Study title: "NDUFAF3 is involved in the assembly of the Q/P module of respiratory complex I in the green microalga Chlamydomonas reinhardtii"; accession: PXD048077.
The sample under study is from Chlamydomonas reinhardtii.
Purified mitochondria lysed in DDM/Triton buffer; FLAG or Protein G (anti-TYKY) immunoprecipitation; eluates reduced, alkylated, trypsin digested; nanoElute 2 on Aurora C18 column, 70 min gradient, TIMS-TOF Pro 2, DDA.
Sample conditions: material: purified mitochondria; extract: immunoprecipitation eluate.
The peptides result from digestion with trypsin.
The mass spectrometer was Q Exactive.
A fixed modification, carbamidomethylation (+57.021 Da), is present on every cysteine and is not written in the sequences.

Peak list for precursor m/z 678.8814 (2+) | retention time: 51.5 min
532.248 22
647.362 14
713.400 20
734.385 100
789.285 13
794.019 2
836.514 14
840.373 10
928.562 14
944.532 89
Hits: {"ELGLPISPLFDR": "45%", "ELGIPISPLFDR": "45%"}
Precursor neutral mass: 1355.748 Da
Matched peaks, taking the likeliest candidate: {"y(5)": 647.362, "y(6)": 734.385, "y(8)": 944.532}